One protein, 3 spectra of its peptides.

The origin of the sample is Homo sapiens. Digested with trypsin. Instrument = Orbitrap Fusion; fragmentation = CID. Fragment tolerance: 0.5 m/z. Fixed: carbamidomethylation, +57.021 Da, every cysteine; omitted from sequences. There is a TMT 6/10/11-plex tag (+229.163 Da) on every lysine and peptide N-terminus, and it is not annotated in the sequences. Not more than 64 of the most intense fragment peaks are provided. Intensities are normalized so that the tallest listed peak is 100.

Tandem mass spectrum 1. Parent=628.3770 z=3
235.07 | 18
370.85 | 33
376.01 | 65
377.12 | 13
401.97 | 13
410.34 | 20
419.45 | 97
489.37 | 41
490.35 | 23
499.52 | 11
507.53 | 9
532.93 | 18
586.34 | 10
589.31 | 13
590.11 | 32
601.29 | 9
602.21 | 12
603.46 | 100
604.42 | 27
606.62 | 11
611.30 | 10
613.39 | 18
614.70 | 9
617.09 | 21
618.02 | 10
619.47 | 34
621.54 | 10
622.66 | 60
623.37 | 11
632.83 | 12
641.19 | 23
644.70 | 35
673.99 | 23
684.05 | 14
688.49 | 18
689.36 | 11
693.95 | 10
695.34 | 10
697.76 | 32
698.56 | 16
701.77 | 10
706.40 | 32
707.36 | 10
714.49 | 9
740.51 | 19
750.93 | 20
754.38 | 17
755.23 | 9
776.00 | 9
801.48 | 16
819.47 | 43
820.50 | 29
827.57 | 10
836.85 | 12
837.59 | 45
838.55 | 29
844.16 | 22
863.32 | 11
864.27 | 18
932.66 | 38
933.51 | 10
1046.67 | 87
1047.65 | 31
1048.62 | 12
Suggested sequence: EFISIINPHNLK
Est. probability: 0.99
Peaks accounted for:
489.37 y2
603.46 y3
740.51 y4
370.85 y4++
837.59 y5
419.45 y5++
532.93 y7++
619.47 b3
706.40 b4
819.47 b5
932.66 b6
1046.67 b7
641.19 b9++
697.76 b10++
688.49 b4-H2O
622.66 parent-H2O+++
604.42 y3 M+1
689.36 b4-H2O M+1
707.36 b4 M+1
838.55 y5 M+1
933.51 b6 M+1
1047.65 b7 M+1

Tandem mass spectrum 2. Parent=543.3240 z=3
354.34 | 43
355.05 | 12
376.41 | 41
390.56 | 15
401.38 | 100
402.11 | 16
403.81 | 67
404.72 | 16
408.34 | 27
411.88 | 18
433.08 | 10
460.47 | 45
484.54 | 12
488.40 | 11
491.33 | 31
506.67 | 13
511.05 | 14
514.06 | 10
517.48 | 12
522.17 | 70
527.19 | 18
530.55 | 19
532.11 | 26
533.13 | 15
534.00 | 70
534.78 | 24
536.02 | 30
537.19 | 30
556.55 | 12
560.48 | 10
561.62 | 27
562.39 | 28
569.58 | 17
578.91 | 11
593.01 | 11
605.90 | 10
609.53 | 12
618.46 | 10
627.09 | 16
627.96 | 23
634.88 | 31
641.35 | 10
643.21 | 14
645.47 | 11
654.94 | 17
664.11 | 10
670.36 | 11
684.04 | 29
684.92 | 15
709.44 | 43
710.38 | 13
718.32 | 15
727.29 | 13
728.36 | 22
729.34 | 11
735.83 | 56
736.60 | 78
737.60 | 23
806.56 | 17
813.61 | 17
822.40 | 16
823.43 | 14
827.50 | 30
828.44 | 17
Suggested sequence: LLHNVLM[Oxidation]ADK
Est. probability: 0.98
Peaks accounted for:
376.41 y1
491.33 y2
562.39 y3
709.44 y4
822.40 y5
411.88 y5++
354.34 b4++
806.56 b5
403.81 b5++
460.47 b6++
534.00 b7++
569.58 b8++
627.09 b9++
710.38 y4 M+1

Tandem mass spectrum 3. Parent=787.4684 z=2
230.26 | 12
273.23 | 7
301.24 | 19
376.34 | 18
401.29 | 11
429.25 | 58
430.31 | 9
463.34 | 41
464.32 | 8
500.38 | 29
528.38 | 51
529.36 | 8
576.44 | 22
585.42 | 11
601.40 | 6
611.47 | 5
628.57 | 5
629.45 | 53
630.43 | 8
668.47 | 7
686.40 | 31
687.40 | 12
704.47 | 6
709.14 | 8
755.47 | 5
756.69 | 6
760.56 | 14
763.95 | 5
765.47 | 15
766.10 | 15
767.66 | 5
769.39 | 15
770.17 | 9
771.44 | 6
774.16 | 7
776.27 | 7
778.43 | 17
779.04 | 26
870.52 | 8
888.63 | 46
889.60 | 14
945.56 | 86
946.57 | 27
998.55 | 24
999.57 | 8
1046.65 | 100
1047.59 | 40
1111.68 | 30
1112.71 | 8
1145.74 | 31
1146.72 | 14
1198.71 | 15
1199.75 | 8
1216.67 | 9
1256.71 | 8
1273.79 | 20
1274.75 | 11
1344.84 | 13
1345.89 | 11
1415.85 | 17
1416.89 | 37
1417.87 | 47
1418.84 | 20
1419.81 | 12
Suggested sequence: AQVTGPSQISK
Est. probability: 0.99
Peaks accounted for:
376.34 y1
463.34 y2
576.44 y3
704.47 y4
888.63 y6
945.56 y7
1046.65 y8
1145.74 y9
1273.79 y10
301.24 b1
429.25 b2
528.38 b3
629.45 b4
686.40 b5
998.55 b8
1111.68 b9
1198.71 b10
1256.71 y10-NH3
628.57 y10-H2O++
611.47 b4-H2O
668.47 b5-H2O
765.47 b6-H2O
273.23 a1
401.29 a2
500.38 a3
601.40 a4
755.47 a6
778.43 parent-H2O++
430.31 b2 M+1
464.32 y2 M+1
529.36 b3 M+1
630.43 b4 M+1
687.40 b5 M+1
889.60 y6 M+1
946.57 y7 M+1
999.57 b8 M+1
1047.59 y8 M+1
1112.71 b9 M+1
1146.72 y9 M+1
1199.75 b10 M+1
1274.75 y10 M+1

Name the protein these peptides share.
Microtubule-actin cross-linking factor 1, isoforms 1/2/3/4/5 (MACF1, Q9UPN3).